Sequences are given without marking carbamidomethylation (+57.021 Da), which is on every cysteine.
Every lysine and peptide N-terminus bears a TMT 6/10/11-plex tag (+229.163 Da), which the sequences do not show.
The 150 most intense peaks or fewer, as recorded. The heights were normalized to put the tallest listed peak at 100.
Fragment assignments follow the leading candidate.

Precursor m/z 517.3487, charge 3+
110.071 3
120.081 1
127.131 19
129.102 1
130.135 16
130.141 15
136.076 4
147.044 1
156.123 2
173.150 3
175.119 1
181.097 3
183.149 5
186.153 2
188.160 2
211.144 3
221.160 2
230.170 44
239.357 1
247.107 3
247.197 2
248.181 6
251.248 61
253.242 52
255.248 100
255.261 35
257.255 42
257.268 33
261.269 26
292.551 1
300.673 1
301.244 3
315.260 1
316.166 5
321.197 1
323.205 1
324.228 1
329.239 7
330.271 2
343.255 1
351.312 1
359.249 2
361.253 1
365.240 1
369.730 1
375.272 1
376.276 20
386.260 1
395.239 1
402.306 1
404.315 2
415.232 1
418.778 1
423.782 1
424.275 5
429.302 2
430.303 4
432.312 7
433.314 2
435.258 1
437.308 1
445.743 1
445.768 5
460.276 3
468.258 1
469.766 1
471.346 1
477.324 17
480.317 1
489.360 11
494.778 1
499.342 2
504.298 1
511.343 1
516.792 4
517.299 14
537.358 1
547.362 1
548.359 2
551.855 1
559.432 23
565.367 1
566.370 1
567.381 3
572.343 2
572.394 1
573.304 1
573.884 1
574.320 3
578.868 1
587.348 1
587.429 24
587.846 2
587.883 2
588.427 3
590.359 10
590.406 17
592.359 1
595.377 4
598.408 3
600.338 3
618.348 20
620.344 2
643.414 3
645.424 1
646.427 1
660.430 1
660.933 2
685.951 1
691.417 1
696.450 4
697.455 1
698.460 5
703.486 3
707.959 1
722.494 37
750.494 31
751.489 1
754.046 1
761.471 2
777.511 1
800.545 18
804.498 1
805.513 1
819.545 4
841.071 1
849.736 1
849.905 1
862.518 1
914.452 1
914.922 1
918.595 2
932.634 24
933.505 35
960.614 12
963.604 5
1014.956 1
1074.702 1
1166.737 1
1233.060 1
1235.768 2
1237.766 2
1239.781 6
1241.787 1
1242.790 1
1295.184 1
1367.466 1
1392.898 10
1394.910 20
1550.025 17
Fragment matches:
| m/z | ion |
|---|---|
| 376.276 | y1 +K |
| 477.324 | y2 +T |
| 590.406 | y3 +L |
| 703.486 | y4 +I |
| 800.545 | y5 +P |
| 963.604 | y6 +Y |
| 587.429 | b1 +K |
| 750.494 | b2 +Y |
| 424.275 | b3²⁺ +P |
| 537.358 | b5²⁺ +IL |
| 587.883 | b6²⁺ +T |
| 359.249 | y1-NH3 |
| 572.394 | y3-H2O |
| 559.432 | a1 |
| 722.494 | a2 |
| 819.545 | a3 |
| 511.343 | prec-H2O³⁺ |
| 1550.025 | prec |
| 324.228 | internal PIL |
| 136.076 | immonium Y |
| 230.170 | intact tag |
| 127.131 | tag reporter |
| 130.135 | tag reporter |
| 130.141 | tag reporter |
| 588.427 | b1 isotope |
Suggested sequence: KYPILTK, probability 0.99
Modifications: only the fixed ones
Chemical formula: C66[13C]12H131N12[15N]3O16
Share of listed intensity explained: 32%
Bond coverage: 6 of 6
From protein: Peroxisomal membrane protein 2 (A0A3Q2DR76)
Stretches of unproven order: none

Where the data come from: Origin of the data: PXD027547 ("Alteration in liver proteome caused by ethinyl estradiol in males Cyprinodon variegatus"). Organism of origin: Cyprinodon variegatus. Sample conditions: run type: fraction series; material: liver; sex: male; TMT mix: 5 ethinyl estradiol 100 ng/L pools and 5 solvent control (DMSO) pools; time: 7 days exposure. The proteins had been digested by trypsin. Instrument of acquisition: LTQ Orbitrap Elite.